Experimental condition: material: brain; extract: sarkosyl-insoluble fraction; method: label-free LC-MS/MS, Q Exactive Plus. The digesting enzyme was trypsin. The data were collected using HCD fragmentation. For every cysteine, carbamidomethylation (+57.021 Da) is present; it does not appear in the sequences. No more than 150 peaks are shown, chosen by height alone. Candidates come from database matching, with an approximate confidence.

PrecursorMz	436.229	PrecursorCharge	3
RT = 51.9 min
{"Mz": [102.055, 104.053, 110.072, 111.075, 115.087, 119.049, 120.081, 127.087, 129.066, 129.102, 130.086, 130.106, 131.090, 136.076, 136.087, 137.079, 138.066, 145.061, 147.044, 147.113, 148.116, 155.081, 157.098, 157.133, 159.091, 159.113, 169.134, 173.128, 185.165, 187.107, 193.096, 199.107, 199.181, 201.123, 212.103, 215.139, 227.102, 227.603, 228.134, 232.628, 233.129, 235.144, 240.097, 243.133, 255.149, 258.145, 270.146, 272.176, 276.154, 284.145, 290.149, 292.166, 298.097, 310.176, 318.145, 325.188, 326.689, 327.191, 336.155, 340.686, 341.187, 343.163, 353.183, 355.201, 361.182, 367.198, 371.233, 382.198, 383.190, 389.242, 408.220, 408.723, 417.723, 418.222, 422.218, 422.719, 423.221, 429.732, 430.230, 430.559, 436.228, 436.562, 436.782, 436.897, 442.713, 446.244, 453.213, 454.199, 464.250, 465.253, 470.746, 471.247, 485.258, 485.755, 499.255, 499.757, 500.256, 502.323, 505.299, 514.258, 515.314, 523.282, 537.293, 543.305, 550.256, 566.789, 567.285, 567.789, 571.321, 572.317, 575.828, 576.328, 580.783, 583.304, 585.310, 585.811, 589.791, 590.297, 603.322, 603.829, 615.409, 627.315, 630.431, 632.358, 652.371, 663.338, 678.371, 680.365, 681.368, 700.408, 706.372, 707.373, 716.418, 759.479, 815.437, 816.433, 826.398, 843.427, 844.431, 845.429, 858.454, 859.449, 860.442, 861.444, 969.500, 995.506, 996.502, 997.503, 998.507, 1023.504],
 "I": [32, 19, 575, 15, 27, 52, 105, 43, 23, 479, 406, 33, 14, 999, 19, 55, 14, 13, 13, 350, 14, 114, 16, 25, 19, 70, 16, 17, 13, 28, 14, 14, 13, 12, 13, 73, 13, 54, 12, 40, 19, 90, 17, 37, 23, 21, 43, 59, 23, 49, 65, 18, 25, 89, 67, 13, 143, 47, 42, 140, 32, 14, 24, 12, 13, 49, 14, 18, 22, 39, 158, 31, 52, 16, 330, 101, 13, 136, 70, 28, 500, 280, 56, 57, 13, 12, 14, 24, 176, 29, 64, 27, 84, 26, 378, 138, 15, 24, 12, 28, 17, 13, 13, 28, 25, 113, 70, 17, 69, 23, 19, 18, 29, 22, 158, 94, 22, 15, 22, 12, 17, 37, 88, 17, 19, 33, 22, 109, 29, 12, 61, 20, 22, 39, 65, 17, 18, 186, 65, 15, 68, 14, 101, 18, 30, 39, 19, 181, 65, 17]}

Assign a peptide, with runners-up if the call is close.
HCRLLYPGYK
Est. probability: 99%

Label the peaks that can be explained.
110.072 (H immonium); 111.075 (H immonium 13C); 127.087 (internal-PG-CO); 129.102 (y1-H2O+); 130.086 (y1-NH3+); 130.106 (y1-H2O+ 13C); 131.090 (y1-NH3+ 13C); 136.076 (Y immonium); 137.079 (Y immonium 13C); 147.113 (y1+); 148.116 (y1+ 13C); 155.081 (internal-PG); 227.603 (b3++); 232.628 (y4++); 233.129 (y4++ 13C); 284.145 (b4++); 292.166 (y2-H2O+); 298.097 (b2+); 310.176 (y2+); 318.145 (internal-YPG); 340.686 (b5++); 341.187 (b5++ 13C); 367.198 (y3+); 422.218 (b6++); 422.719 (b6++ 13C); 423.221 (b6++ 13C2); 436.228 (p+++); 436.562 (p+++ 13C); 436.897 (p+++ 13C2); 454.199 (b3+); 464.250 (y4+); 465.253 (y4+ 13C); 470.746 (b7++); 471.247 (b7++ 13C); 499.255 (b8++); 499.757 (b8++ 13C); 500.256 (b8++ 13C2); 505.299 (y8++); 543.305 (internal-CRLL); 550.256 (b4-NH3+); 580.783 (b9++); 585.310 (y9++); 585.811 (y9++ 13C); 627.315 (y5+); 652.371 (a5+); 663.338 (b5-NH3+); 680.365 (b5+); 681.368 (b5+ 13C); 815.437 (a6+); 816.433 (a6+ 13C); 826.398 (b6-NH3+); 843.427 (b6+); 844.431 (b6+ 13C); 845.429 (b6+ 13C2); 997.503 (b8+); 998.507 (b8+ 13C)

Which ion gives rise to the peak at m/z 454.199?
Ion b3+ is the peak at m/z 454.199: the first 3 residues (HCR), charge 1+.